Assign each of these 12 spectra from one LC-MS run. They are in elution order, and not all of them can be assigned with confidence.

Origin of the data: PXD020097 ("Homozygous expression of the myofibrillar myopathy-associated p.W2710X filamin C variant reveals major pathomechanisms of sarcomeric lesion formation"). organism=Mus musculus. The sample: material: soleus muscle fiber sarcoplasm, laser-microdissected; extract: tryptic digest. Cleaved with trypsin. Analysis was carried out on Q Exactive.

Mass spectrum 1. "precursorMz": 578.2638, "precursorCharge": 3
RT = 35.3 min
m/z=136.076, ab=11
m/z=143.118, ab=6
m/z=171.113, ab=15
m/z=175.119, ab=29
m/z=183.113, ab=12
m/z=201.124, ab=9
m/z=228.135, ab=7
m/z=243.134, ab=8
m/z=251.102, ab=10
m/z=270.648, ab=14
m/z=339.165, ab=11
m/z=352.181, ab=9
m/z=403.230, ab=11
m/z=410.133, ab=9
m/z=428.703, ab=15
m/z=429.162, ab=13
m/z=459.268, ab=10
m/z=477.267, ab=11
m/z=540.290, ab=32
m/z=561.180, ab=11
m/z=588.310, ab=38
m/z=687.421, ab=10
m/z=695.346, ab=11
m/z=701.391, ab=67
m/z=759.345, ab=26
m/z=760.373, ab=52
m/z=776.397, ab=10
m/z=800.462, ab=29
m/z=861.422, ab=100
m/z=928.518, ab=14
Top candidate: PTDDGGSEITGYHVER (90%)
Precursor mass error: -0.3 ppm
Share of listed intensity explained: 48%
Cleavages seen: 7 of 15
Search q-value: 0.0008
Peak identities: y1 +R = 175.119 | y3 +VE = 403.230 | y4 +H = 540.290 | y4^2 = 270.648 | y5^2 +Y = 352.181 | y6 +G = 760.373 | y7 +T = 861.422 | b4 = 429.162 | a2 = 171.113 | int. EI = 243.134 | immonium Y = 136.076

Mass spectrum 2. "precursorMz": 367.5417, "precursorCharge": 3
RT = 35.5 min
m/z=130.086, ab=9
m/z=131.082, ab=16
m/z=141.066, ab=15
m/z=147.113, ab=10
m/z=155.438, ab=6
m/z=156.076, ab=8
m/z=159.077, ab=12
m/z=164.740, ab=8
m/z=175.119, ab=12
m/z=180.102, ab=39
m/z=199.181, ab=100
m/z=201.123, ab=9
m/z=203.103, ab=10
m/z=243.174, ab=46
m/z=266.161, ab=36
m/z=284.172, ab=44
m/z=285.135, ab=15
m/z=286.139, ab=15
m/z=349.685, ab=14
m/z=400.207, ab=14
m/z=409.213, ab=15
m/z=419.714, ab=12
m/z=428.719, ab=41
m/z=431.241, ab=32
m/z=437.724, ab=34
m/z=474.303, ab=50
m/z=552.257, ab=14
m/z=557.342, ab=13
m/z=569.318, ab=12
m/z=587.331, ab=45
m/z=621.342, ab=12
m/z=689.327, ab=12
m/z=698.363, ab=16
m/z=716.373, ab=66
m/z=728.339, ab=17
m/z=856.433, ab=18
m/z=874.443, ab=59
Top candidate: LIGTEK(+27.99)FHK (90%)
Precursor mass error: +0.6 ppm
Share of listed intensity explained: 70%
Cleavages seen: 7 of 8
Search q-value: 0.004
Peak identities: y1 +K = 147.113 | y2 +H = 284.172 | y3 +F = 431.241 | y4 +K(+27.99) = 587.331 | y5 +E = 716.373 | y6^2 +T = 409.213 | y7 +G = 874.443 | y7^2 = 437.724 | y1-NH3 = 130.086 | y2-H2O = 266.161 | y4-H2O = 569.318 | y5-H2O = 698.363 | y5-H2O^2 = 349.685 | y6-H2O^2 = 400.207 | y7-H2O = 856.433 | y7-H2O^2 = 428.719 | a2 = 199.181 | int. GT-CO = 131.082 | int. GT-H2O = 141.066 | int. GT = 159.077 | int. FH = 285.135 | int. EK(+27.99) = 286.139

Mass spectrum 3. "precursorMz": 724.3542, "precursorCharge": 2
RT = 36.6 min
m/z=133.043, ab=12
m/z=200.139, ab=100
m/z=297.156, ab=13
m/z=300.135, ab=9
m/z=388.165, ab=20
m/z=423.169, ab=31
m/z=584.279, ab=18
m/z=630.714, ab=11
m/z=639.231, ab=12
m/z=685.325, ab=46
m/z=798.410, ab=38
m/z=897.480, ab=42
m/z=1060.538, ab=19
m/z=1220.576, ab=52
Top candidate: NIC(+57.02)YVITH(+57.02)GDAK (60%); else NIC(+57.02)YVITHGD(+57.02)AK (10%); else none of these (30%)
Peak identities for the first candidate: y5 = 584.279 | y6 +T = 685.325 | y7 +I = 798.410 | y8 +V = 897.480 | y9 +Y = 1060.538 | y10 +C(+57.02) = 1220.576 | b3 +NIC(+57.02) = 388.165 | a2 = 200.139 | int. C(+57.02)YV = 423.169 | immonium C(cam) = 133.043

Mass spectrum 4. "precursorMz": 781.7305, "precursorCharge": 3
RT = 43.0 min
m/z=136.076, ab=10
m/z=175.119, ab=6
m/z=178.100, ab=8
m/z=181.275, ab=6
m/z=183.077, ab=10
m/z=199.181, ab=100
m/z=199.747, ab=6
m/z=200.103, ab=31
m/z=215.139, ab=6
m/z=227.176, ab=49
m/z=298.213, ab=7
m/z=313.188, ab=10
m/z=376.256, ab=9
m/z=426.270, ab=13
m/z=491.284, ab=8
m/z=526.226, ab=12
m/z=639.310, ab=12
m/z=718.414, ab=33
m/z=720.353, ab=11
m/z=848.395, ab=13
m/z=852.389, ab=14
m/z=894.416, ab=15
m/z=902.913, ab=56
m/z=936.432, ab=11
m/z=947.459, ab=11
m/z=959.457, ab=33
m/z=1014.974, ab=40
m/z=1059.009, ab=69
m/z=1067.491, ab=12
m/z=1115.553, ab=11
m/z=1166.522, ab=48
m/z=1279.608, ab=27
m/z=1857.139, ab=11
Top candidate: ILAQITGTEHLTESENDN(+0.98)TKK (95%)
Precursor mass error: +4.1 ppm
Share of listed intensity explained: 77%
Cleavages seen: 12 of 20
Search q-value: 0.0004
Peak identities: y3 +TKK = 376.256 | y4 +N(+0.98) = 491.284 | y6 +ND = 720.353 | y8 +SE = 936.432 | y10 +TE = 1166.522 | y11 +L = 1279.608 | y15^2 = 852.389 | y16^2 +T = 902.913 | y17^2 +I = 959.457 | y19^2 +AQ = 1059.009 | y20^2 +L = 1115.553 | b2 +IL = 227.176 | b3 +A = 298.213 | b4 +Q = 426.270 | y18-NH3^2 = 1014.974 | a2 = 199.181 | int. AQ = 200.103 | int. IT = 215.139 | int. LAQ = 313.188

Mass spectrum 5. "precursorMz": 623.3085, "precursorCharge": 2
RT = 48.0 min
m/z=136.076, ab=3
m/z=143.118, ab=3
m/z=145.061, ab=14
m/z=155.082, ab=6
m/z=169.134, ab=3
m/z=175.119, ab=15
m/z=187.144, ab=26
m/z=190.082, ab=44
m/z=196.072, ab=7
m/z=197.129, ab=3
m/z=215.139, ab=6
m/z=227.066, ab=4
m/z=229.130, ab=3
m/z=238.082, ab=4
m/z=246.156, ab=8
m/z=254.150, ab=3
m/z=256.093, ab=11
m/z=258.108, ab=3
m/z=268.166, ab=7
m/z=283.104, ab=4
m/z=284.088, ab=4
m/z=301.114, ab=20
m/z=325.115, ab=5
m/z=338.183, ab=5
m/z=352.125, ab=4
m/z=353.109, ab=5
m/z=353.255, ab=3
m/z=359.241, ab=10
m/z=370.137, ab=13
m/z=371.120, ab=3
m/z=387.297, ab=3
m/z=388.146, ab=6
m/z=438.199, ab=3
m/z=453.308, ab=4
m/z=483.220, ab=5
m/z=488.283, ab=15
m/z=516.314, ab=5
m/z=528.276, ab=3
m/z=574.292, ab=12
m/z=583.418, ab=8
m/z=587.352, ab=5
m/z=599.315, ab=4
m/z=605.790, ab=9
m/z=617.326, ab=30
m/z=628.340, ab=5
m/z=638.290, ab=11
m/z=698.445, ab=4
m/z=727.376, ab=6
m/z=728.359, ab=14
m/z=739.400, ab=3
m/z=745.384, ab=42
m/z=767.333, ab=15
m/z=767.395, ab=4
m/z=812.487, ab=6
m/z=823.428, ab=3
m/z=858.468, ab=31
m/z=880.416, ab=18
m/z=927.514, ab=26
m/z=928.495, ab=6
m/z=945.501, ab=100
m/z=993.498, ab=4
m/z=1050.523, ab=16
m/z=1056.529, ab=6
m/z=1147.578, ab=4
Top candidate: (+57.02)-DQSLQEELAR (70%); else D(+57.02)QSLQEELAR (5%); else none of these (25%)
Peak identities for the first candidate: y1 +R = 175.119 | y2 +A = 246.156 | y3 +L = 359.241 | y4 +E = 488.283 | y5 +E = 617.326 | y6 +Q = 745.384 | y7 +L = 858.468 | y8 +S = 945.501 | b2 +(+57.02)-DQ = 301.114 | b3 +S = 388.146 | y2-NH3 = 229.130 | y5-H2O = 599.315 | y6-H2O = 727.376 | y6-NH3 = 728.359 | y9-NH3 = 1056.529 | y9-H2O^2 = 528.276 | b2-H2O = 283.104 | b2-NH3 = 284.088 | b3-H2O = 370.137 | b3-NH3 = 371.120 | b4-H2O = 483.220 | a1 = 145.061 | int. QE = 258.108

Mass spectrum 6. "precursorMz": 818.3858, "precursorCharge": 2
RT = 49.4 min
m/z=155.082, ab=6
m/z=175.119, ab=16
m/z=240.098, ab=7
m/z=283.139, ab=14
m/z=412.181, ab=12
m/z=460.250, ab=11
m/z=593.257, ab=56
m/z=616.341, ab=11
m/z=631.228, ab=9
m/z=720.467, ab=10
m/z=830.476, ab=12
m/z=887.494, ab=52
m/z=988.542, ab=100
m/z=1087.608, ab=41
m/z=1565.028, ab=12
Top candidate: GDSC(+57.02)EVTGTIK(+27.99)AVDR (90%)
Precursor mass error: +0.0 ppm
Share of listed intensity explained: 66%
Cleavages seen: 7 of 14
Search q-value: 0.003
Peak identities: y1 +R = 175.119 | y4 +AVD = 460.250 | y5 +K(+27.99) = 616.341 | y7 +TI = 830.476 | y8 +G = 887.494 | y9 +T = 988.542 | y10 +V = 1087.608

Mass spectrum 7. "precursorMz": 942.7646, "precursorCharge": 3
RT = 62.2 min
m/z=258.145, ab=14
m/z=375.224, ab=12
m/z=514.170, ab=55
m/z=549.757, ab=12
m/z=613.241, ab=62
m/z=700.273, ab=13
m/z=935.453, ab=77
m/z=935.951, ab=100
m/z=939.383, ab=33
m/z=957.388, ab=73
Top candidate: (+27.99)-TSC(+57.02)HVSWAPPENDGGSQVTHYIVEK (40%); else none of these (60%)
Peak identities: y3 +VEK = 375.224 | y17^2 = 935.453 | b4 = 514.170 | b5 +V = 613.241 | b6 +S = 700.273 | b8 +WA = 957.388 | y2-H2O = 258.145 | b8-H2O = 939.383 | y17^2+i = 935.951

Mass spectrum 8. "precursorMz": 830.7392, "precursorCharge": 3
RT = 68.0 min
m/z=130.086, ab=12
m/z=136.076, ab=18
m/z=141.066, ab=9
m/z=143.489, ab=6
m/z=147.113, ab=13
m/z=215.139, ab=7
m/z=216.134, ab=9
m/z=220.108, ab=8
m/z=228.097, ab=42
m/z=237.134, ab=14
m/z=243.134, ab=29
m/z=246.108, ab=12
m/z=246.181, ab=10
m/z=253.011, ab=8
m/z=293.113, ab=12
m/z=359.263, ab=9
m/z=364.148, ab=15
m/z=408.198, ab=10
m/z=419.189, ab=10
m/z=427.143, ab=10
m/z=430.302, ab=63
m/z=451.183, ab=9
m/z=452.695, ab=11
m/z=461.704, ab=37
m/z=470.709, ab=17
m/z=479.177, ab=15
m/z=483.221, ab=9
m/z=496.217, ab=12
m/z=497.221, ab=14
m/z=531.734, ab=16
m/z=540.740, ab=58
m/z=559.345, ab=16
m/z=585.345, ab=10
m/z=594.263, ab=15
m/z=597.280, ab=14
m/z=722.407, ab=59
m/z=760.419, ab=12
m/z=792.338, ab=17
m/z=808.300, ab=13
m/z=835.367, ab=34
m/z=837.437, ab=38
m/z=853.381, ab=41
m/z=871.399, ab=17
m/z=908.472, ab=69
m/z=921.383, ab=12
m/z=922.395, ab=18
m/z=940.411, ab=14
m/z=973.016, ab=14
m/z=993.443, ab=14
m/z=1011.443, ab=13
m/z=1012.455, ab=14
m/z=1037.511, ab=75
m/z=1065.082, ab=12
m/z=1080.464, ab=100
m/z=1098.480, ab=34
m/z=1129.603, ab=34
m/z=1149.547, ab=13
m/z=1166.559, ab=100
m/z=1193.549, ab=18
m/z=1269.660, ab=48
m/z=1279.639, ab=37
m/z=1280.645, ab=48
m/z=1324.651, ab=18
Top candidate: NK(+27.99)HGETSASASLLEEADYEALVK (90%)
Precursor mass error: +1.4 ppm
Share of listed intensity explained: 78%
Cleavages seen: 18 of 22
Peak identities: y1 +K = 147.113 | y2 +V = 246.181 | y3 +L = 359.263 | y4 +A = 430.302 | y5 +E = 559.345 | y6 +Y = 722.407 | y7 +D = 837.437 | y8 +A = 908.472 | y9 +E = 1037.511 | y10 +E = 1166.559 | y11 +L = 1279.639 | b2^2 +NK(+27.99) = 136.076 | b3 +H = 408.198 | b5 +GE = 594.263 | b8 +TSA = 853.381 | b9 +S = 940.411 | b9^2 = 470.709 | b10 +A = 1011.443 | b11 +S = 1098.480 | b13 +LL = 1324.651 | y1-NH3 = 130.086 | b8-H2O = 835.367 | b9-H2O = 922.395 | b9-H2O^2 = 461.704 | b10-H2O = 993.443 | b10-H2O^2 = 497.221 | b11-H2O = 1080.464 | b11-H2O^2 = 540.740 | b12-H2O = 1193.549 | b12-H2O^2 = 597.280 | int. LE-CO = 215.139 | int. SAS-H2O = 228.097 | int. LE = 243.134 | int. SAS = 246.108 | int. YE = 293.113 | int. YEA = 364.148 | int. EADY = 479.177 | b10+i = 1012.455 | y11+i = 1280.645

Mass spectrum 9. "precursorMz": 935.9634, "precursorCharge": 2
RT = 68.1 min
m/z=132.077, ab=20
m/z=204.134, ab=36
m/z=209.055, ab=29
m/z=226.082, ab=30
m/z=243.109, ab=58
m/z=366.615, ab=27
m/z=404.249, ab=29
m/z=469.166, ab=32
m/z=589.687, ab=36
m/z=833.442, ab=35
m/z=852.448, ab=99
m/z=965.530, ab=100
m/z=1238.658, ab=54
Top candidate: NQENFSSVLYK(+27.99)ESLGK (40%); else none of these (60%)
Peak identities: y2 +GK = 204.134 | y4 +SL = 404.249 | y7 +YK(+27.99)E = 852.448 | y8 +L = 965.530 | y11 +SSV = 1238.658 | b2 +NQ = 243.109 | b2-NH3 = 226.082 | b4-NH3 = 469.166

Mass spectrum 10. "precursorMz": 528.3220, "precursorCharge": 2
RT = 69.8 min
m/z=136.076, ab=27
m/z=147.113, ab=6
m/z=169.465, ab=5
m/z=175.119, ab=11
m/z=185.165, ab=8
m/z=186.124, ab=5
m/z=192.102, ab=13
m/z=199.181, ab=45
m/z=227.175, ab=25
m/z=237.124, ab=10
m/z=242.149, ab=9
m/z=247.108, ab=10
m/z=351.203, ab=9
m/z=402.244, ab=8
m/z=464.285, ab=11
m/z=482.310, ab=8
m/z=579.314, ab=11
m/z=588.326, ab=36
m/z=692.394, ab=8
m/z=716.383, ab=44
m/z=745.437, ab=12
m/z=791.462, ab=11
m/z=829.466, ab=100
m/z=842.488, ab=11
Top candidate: LIIQWNIR (99%)
Precursor mass error: +0.7 ppm
Share of listed intensity explained: 63%
Cleavages seen: 5 of 7
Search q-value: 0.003
Peak identities: y1 +R = 175.119 | y3 +NI = 402.244 | y4 +W = 588.326 | y5 +Q = 716.383 | y6 +I = 829.466 | b2 +LI = 227.175 | a2 = 199.181 | int. IQ = 242.149

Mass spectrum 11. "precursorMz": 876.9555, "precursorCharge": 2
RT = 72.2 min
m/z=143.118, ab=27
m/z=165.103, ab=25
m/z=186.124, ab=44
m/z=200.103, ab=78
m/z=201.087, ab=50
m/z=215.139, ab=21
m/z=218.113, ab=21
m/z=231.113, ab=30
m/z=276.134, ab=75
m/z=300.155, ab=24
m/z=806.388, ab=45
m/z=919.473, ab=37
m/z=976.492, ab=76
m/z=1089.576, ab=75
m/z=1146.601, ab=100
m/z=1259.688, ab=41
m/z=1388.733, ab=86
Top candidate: NVNAGGHK(+27.99)LGLGLEFQA (75%); else (+27.99)-NVNAGGHKLGLGLEFQA (10%)
Peak identities for the first candidate: y2 +QA = 218.113 | b8 = 806.388 | b9 +L = 919.473 | b10 +G = 976.492 | b11 +L = 1089.576 | b12 +G = 1146.601 | b13 +L = 1259.688 | b14 +E = 1388.733 | y2-H2O = 200.103 | y2-NH3 = 201.087 | a2 = 186.124 | int. FQ = 276.134 | int. GLE = 300.155

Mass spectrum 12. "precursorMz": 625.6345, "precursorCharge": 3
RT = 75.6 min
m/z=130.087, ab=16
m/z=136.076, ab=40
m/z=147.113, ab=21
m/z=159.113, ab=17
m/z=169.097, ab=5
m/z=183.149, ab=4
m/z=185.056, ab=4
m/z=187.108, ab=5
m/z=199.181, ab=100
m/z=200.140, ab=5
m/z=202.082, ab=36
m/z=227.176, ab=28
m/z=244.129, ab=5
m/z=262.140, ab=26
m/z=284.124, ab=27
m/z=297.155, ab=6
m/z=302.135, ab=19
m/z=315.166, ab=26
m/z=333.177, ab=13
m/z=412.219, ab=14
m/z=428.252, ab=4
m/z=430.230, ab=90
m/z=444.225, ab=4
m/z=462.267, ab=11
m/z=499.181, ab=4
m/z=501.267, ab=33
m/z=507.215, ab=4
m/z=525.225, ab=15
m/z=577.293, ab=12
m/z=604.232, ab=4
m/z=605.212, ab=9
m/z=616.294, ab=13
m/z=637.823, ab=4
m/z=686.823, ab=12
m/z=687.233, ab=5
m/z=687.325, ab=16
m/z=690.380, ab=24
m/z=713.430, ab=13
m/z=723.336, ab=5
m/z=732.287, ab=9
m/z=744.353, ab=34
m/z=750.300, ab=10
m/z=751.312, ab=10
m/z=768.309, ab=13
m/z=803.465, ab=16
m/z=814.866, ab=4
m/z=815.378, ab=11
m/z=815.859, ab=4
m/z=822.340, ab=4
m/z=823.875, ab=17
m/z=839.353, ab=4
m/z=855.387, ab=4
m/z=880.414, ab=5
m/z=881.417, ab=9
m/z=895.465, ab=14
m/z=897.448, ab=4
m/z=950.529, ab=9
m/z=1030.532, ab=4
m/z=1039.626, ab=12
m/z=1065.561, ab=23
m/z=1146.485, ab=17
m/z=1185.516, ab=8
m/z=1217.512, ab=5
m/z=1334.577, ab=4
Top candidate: unidentified